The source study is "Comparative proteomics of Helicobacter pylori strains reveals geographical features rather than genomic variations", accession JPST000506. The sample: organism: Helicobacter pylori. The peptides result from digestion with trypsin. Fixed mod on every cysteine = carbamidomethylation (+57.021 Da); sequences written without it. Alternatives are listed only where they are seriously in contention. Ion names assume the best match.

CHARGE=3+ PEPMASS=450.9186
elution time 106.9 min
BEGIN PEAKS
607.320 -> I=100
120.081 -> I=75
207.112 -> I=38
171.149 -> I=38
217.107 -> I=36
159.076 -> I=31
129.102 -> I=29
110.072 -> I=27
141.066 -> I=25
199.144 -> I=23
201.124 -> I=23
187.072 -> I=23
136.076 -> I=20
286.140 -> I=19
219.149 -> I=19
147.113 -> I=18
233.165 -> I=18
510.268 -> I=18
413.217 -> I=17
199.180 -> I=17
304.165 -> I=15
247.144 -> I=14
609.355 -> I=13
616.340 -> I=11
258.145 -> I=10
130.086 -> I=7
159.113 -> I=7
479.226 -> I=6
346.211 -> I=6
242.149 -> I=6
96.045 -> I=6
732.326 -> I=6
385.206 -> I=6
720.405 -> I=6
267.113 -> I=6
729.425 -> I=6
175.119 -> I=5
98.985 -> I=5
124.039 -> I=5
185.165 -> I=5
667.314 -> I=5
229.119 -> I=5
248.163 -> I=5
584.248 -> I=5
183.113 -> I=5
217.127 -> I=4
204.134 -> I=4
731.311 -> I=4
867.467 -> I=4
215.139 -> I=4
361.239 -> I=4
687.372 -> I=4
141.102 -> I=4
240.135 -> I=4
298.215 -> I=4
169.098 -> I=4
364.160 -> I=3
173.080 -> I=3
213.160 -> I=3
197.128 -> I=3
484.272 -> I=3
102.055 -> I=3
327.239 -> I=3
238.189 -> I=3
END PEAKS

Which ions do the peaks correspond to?
102.055,imm. E
110.072,imm. H
120.081,imm. F
129.102,y1-H2O
130.086,y1-NH3
147.113,y1
159.076,a2
171.149,int. VV-CO
187.072,b2
199.144,int. VV
201.124,int. EV-CO
207.112,y3(2+)
219.149,int. VF-CO
229.119,int. EV
247.144,int. VF
258.145,a3
286.140,b3
298.215,int. VVV
304.165,y5(2+)
346.211,int. VVF
364.160,int. PHE
385.206,b4
413.217,y3
484.272,b5
510.268,y4
607.320,y5
720.405,y6
867.467,y7

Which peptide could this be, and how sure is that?
#1 GEVVVFIPPHEK	99%

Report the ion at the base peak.
You are looking at y5 at m/z 607.320, which corresponds to the last 5 residues (PPHEK), charge 1+.

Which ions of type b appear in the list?
b2, b3, b4 and b5.

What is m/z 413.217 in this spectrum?
m/z 413.217 is assigned as y3, that is, the last 3 residues (HEK), charge 1+.

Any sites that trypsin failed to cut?
Zero.